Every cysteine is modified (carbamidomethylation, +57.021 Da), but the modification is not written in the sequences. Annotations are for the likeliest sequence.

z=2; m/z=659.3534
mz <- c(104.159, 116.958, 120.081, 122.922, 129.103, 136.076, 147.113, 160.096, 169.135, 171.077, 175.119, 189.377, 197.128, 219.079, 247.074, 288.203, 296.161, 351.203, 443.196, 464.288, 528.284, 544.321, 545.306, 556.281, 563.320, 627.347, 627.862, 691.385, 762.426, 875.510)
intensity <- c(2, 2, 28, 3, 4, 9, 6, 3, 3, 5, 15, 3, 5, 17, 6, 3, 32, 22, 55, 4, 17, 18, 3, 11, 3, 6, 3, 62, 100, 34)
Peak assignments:
175.119	y1 +R
288.203	y2 +L
544.321	y5 +ANA
691.385	y6 +F
762.426	y7 +A
875.510	y8 +I
296.161	b3 +(pyro)-QLA
443.196	b4 +M(ox)
556.281	b5 +I
563.320	b6-CH4SO
197.128	a2
528.284	a5
219.079	internal AM(ox)
120.081	imm F
Best match: (pyro)-QLAM(ox)IAFANALR
How sure: confident
Formula: C59H96N16O16S; Precursor error: +0.9 ppm; Share of listed intensity explained: 83%; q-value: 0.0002; Organism: Trypanosoma brucei

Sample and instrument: The origin of the sample is Trypanosoma brucei. Sample details: material: cells; time: bloodstream form. Protease used: trypsin. Recorded on Q Exactive. Charge deconvolution was applied to those fragments whose charge was readable.